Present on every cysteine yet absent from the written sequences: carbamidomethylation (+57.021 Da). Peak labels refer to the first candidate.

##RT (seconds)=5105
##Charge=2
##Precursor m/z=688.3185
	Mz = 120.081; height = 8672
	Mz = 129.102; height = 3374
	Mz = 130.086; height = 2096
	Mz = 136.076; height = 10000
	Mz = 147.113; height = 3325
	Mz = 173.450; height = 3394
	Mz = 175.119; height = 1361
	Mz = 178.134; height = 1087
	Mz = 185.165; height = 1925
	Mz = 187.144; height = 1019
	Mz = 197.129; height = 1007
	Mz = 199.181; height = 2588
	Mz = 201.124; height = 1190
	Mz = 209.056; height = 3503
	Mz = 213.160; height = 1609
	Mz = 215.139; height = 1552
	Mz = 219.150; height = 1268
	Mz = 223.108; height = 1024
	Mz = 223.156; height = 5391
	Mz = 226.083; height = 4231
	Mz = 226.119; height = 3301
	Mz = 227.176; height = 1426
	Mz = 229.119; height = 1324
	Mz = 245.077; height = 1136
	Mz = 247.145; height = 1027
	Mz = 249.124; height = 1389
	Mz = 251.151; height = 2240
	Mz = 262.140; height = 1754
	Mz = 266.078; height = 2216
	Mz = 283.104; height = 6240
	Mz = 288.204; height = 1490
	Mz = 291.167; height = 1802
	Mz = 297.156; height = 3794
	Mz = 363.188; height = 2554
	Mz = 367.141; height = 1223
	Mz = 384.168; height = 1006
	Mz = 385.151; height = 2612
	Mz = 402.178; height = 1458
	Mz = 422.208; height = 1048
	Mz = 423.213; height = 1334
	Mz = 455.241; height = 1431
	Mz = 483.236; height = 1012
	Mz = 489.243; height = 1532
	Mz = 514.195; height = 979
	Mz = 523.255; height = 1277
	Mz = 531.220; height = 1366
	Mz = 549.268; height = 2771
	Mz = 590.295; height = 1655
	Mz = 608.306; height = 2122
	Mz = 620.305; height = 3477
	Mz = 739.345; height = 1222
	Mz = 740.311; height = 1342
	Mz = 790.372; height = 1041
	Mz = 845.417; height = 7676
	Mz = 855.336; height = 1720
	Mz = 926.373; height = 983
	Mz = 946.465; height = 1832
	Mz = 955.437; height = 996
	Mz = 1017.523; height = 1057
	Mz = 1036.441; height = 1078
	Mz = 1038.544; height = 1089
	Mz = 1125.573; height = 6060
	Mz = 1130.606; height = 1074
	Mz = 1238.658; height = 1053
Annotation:
y1	147.11
y2	262.14
y3	363.19
y4	549.27
y5	620.31
y7	845.42
y7++	423.21
y8	946.47
b2	226.08
b3	283.10
b5	531.22
y1-H2O	129.10
y1-NH3	130.09
b2-NH3	209.06
b3-NH3	266.08
b5-NH3	514.20
int(PQA)	297.16
int(PQAW)	483.24
immonium F	120.08
Top candidate: (-17.03)-QNGFTPQAWTDK
Confidence: 99%
PTMs: cyclisation to pyroglutamate on the N-terminus; Elemental formula: C62H86N16O20; Calculated monoisotopic mass: 1374.6204 Da; Neutral mass: 1374.622 Da; Order not fixed by the main ion series: Q1-N2, P6-Q7

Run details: Species: Fusobacterium nucleatum subsp. nucleatum ATCC 23726. Experimental condition: strain: ATCC 23726; material: cells; genome: NZ_CP028109.1. Enzymatic digestion was performed using trypsin. Note that the data were acquired on Orbitrap Fusion with HCD fragmentation.